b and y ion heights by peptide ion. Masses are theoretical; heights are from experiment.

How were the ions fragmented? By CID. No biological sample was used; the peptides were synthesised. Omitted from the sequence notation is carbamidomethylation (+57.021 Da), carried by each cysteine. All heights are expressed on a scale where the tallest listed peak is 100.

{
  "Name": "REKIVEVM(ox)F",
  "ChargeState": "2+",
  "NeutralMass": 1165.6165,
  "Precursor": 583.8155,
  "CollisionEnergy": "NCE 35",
  "mz": [854.509, 501.276, 755.441, 313.122, 626.398, 414.246, 427.758, 412.190, 527.330, 541.233, 640.301, 313.703, 286.151, 505.765, 166.086, 378.224, 441.244, 753.385, 1001.545, 881.480],
  "ab": [100, 66, 56, 54, 51, 25, 24, 22, 22, 8, 8, 7, 5, 5, 3, 3, 3, 3, 3, 2],
  "annotation": ["b7", "b8++", "b6", "y2", "b5", "b3", "b7++", "y3", "b4", "y4", "y5", "b5++", "b2", "y8++", "y1", "b6++", "y7++", "y6", "b8", "y7"]
}

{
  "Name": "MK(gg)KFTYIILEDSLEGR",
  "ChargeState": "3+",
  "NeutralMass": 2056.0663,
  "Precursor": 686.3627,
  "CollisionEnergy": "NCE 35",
  "mz": [626.860, 570.318, 805.369, 918.453, 913.460, 676.326, 848.953, 561.299, 792.411, 513.776, 361.183, 748.895, 474.267, 1026.544, 1031.537, 232.140, 459.730, 649.349, 1139.628, 750.397, 941.985, 516.272, 654.346, 374.186, 502.281, 572.814, 457.234, 691.381, 842.451, 237.637, 778.404, 963.520, 1144.621],
  "ab": [100, 88, 73, 45, 44, 39, 30, 25, 25, 22, 18, 16, 15, 15, 12, 9, 8, 7, 7, 6, 6, 5, 5, 3, 3, 3, 2, 2, 2, 1, 1, 1, 1],
  "annotation": ["b9++", "b8++", "y7", "y8", "b6", "y6", "b13++", "y5", "b12++", "b7++", "y3", "b11++", "y4", "b7", "y9", "y2", "y8++", "b4", "b8", "b5", "b15++", "y9++", "y11++", "b2", "b3", "y10++", "b6++", "b10++", "y14++", "y4++", "y13++", "y15++", "y10"]
}

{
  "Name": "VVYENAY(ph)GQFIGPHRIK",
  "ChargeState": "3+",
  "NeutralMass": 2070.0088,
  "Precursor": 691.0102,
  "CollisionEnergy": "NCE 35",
  "mz": [790.890, 855.412, 733.869, 919.360, 576.835, 698.350, 676.330, 707.431, 199.144, 354.219, 362.207, 484.295, 491.250, 605.293, 650.410],
  "ab": [100, 59, 50, 27, 23, 23, 18, 18, 14, 14, 14, 9, 9, 9, 9],
  "annotation": ["y13++", "y14++", "y12++", "b7", "y10++", "y11++", "b6", "y6", "b2", "y6++", "b3", "y8++", "b4", "b5", "y5"]
}

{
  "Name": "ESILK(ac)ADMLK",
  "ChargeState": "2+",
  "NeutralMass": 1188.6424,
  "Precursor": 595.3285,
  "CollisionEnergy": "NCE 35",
  "mz": [577.301, 747.407, 506.264, 860.491, 430.749, 487.291, 391.237, 443.250, 973.575, 1043.544, 260.197, 330.166, 613.356, 684.393, 799.420, 930.460, 530.807],
  "ab": [100, 44, 24, 21, 15, 13, 7, 5, 5, 5, 4, 4, 4, 3, 3, 2, 1],
  "annotation": ["y5", "y6", "y4", "y7", "y7++", "y8++", "y3", "b4", "y8", "b9", "y2", "b3", "b5", "b6", "b7", "b8", "y9++"]
}

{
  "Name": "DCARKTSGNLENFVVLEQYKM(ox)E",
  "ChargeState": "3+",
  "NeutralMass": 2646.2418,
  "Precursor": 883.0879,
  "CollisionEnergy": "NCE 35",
  "mz": [1177.084, 846.412, 1055.508, 956.439, 796.878, 843.355, 1113.036, 902.954, 967.475, 747.344, 1154.576, 586.254, 714.313, 958.459, 1031.505, 295.096, 423.191, 673.810, 819.378, 1232.569, 616.788, 829.411, 1415.688, 990.442, 1301.645, 503.203, 732.346, 708.347, 1103.526, 1186.599, 1250.602, 1346.612, 631.298, 772.869, 552.267, 876.399, 1544.730, 276.065, 495.725, 577.792, 651.326, 1592.749, 1691.817],
  "ab": [100, 49, 47, 43, 41, 34, 31, 23, 21, 20, 19, 15, 15, 13, 11, 10, 10, 8, 8, 8, 7, 7, 7, 6, 6, 5, 5, 4, 4, 4, 4, 4, 3, 3, 2, 2, 2, 1, 1, 1, 1, 1, 1],
  "annotation": ["b20++", "b15++", "y8", "y7", "b14++", "y6", "b19++", "b16++", "b17++", "b13++", "y9", "y4", "y5", "y16++", "b18++", "y2", "y3", "b12++", "b7", "b11", "b11++", "y13++", "y11", "b9", "y10", "b4", "b6", "y11++", "b10", "y20++", "b21++", "b12", "b5", "y12++", "b10++", "b8", "y12", "b2", "b9++", "y9++", "y10++", "b14", "b15"]
}

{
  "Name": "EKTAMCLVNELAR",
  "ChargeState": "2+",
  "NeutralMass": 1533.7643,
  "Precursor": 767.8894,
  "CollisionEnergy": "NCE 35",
  "mz": [974.509, 1277.634, 1105.549, 602.326, 1176.539, 701.394, 814.478, 703.368, 359.193, 488.283, 933.453, 258.145, 1289.623, 561.270, 1360.660, 246.156, 430.230, 721.301, 834.385, 467.230, 1047.496, 553.278, 639.321],
  "ab": [100, 63, 58, 55, 50, 41, 36, 25, 16, 11, 11, 8, 7, 6, 6, 5, 5, 5, 5, 4, 4, 2, 2],
  "annotation": ["y8", "y11", "y9", "y5", "b10", "y6", "y7", "y12++", "b3", "y4", "b8", "b2", "b11", "b5", "b12", "y2", "b4", "b6", "b7", "b8++", "b9", "y9++", "y11++"]
}